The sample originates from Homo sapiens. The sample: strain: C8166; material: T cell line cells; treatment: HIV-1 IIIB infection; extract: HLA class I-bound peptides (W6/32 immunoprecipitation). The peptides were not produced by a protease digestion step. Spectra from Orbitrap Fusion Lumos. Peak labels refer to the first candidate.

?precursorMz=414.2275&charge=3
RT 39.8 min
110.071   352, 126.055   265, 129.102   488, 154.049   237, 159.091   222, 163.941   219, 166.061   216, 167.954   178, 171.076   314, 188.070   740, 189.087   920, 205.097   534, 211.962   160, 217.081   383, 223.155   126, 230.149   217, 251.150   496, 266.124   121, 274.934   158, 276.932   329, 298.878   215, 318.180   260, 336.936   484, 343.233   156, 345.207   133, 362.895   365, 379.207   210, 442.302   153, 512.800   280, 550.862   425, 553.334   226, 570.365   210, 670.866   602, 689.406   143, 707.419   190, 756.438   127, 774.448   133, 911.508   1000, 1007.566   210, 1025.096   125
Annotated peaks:
110.071,immonium H
159.091,immonium W
189.087,a2+
205.097,y1+
217.081,b2+
318.180,y2+
343.233,TKI internal
379.207,IHQ internal
442.302,VTKI internal
512.800,y8++
756.438,y6-H2O+
774.448,y6+
911.508,y7+
1007.566,y8-NH3+
Proposed peptide: SEIHQVTKIW
Certainty: 99%
Could also be: none in contention
Modifications: none; Elemental formula: C57H89N15O16; Calculated monoisotopic mass: 1239.6612 Da; Precursor mass error: -0.4 ppm; Intensity explained: 40%; Bonds covered: 5 of 9; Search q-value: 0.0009; Protein: TBC1 domain family member 2A (TBC1D2, Q9BYX2); Species: Homo sapiens; Observed mass: 1239.661 Da; Order taken from the database: S1-E2, Q5-K8